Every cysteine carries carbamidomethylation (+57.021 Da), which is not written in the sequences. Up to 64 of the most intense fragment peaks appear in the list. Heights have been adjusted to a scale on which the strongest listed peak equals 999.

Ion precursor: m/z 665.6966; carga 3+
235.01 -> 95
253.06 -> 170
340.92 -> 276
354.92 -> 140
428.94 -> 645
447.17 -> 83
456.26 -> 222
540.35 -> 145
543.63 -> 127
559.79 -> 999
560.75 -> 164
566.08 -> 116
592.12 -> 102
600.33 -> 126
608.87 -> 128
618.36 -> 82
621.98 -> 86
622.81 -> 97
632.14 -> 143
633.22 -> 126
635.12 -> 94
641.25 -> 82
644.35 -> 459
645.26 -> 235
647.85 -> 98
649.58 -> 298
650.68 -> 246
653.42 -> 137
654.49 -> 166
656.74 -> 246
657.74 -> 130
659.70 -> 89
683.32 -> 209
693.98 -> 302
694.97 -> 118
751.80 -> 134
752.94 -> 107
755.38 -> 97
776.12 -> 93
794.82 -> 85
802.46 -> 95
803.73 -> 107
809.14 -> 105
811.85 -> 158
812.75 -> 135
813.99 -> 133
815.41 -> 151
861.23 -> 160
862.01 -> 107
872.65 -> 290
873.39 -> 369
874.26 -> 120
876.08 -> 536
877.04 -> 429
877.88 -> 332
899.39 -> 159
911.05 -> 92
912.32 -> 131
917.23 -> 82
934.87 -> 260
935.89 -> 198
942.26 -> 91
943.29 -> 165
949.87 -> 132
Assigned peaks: 540.35 y11(2+) | 693.98 y14(2+) | 876.08 y17(2+) | 635.12 b12(2+) | 811.85 b16(2+) | 899.39 b8-17
Top candidate: PM[Oxidation]YSNPPIHGASIVAAILK [0.99]
Formula: C91H147N23O25S
Matched intensity: 12%
Cleavages seen: 5 of 18
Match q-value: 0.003
Observed mass: 1994.068 Da
Stretches of unproven order: P1-M2, Y3-N5, P6-I8, H9-S12, I13-A16, I17-K19

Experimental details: Protease for the digest: trypsin. Peptides were fragmented with CID. Fragment m/z values are accurate only to about 0.5.